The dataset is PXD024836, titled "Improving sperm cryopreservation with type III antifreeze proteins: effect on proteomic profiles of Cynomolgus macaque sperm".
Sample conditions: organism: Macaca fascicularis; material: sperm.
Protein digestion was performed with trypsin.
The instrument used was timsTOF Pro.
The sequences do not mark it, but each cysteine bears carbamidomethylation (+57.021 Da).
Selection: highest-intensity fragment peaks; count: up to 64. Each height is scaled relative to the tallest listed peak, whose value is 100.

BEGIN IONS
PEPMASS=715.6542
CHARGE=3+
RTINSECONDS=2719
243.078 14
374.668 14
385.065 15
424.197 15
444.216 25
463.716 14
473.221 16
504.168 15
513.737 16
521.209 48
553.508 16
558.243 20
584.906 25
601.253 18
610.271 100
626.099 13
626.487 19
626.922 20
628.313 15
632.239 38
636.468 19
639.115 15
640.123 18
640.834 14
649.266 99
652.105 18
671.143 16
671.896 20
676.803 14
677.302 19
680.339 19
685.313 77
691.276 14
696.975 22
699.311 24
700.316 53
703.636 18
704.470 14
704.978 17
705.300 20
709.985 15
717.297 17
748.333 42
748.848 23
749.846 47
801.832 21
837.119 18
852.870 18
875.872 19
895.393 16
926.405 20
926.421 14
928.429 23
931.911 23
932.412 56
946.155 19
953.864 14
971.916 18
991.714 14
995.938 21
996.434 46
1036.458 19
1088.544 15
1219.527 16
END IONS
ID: GPQLFHMDPS[Dehydrated]GTFVQCDAR
Conf.: 60%
Lower-ranked matches: GPQLFHMDPSGT[Dehydrated]FVQCDAR, 25%; other, 15%
Observed mass: 2143.941 Da
What each peak is (best match): 610.271: y(11)^2, 649.266: y(5), 521.209: y(4), 996.434: y(8), 748.333: y(6), 632.239: y(5)-17, 699.311: b(13)^2, 931.911: y(16)^2, 748.848: b(14)^2, 801.832: y(14)^2, 995.938: y(17)^2, 1036.458: y(9)-17, 680.339: b(6), 895.393: y(7), 1219.527: y(11), 709.985: precursor-17^3, 374.668: y(6)^2, 926.421: b(8), 463.716: b(8)^2